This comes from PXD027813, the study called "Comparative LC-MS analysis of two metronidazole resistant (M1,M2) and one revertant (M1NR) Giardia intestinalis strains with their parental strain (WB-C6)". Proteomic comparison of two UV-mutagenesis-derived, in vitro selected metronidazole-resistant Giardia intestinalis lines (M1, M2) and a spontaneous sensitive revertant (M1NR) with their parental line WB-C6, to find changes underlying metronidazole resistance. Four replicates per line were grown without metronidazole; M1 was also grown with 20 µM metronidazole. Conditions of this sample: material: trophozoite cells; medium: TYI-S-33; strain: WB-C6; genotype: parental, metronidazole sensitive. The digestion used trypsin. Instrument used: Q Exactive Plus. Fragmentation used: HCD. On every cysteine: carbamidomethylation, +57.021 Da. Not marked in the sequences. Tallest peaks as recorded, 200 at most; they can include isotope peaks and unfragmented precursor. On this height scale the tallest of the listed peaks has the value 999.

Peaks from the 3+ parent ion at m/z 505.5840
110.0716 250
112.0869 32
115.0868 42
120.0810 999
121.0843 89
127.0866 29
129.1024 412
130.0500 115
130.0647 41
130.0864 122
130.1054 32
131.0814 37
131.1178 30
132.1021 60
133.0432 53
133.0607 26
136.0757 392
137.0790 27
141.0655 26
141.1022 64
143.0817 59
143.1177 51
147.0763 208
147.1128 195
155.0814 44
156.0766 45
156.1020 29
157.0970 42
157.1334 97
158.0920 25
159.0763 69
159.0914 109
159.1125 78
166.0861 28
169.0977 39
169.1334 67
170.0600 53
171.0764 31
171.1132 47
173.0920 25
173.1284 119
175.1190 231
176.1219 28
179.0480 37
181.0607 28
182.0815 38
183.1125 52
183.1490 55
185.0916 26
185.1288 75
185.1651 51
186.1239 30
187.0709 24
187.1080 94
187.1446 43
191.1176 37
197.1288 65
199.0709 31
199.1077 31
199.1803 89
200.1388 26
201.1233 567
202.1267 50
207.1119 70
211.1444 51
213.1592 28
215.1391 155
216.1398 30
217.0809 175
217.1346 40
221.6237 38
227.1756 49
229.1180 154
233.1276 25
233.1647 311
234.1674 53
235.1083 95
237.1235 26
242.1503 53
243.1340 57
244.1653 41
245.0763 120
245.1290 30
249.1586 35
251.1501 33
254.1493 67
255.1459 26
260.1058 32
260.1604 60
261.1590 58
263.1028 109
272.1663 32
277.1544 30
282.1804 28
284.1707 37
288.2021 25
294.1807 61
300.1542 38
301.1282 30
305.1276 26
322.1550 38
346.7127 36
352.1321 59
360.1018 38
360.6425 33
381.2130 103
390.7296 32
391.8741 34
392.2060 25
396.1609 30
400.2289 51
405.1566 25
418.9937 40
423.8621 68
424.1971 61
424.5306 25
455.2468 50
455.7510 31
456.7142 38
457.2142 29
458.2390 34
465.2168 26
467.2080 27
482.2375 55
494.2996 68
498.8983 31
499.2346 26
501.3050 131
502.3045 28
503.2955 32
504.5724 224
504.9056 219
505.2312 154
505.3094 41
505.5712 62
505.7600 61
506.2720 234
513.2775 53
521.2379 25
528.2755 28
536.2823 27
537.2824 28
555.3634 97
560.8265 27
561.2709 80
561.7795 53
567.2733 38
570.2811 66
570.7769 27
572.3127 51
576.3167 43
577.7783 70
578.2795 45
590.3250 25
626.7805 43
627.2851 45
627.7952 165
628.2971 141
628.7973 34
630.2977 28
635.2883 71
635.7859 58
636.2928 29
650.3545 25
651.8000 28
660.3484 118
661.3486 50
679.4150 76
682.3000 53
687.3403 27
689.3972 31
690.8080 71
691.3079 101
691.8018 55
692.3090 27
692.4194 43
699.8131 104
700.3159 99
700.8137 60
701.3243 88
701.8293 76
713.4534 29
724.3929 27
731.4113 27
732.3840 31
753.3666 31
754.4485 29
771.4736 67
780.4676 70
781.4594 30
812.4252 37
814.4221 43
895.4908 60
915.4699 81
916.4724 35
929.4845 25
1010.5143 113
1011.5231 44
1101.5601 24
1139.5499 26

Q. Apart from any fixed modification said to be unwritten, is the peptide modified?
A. Nope.

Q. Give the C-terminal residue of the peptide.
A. Lysine, K.

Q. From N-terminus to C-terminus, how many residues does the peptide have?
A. Its length is 13 residues.

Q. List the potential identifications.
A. LFDEDDTGKISFK
Est. probability: 99%

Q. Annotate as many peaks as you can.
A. 147.1128 is y1 | 294.1807 is y2 | 381.2130 is y3 | 494.2996 is y4 | 679.4150 is y6 | 780.4676 is y7 | 390.7296 is y7++ | 895.4908 is y8 | 1010.5143 is y9 | 1139.5499 is y10 | 570.2811 is y10++ | 627.7952 is y11++ | 261.1590 is b2 | 129.1024 is y1-H2O | 130.0864 is y1-NH3 | 277.1544 is y2-NH3 | 561.2709 is y10-H2O++ | 233.1647 is a2 | 360.1018 is int. DED | 120.0810 is F immonium | 121.0843 is F immonium 13C | 234.1674 is a2 13C | 628.2971 is y11++ 13C | 628.7973 is y11++ 13C2 | 1011.5231 is y9 13C

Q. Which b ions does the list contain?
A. b2.

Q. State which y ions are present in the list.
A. y1, y2, y3, y4, y6, y7, y8, y9, y10 and y11.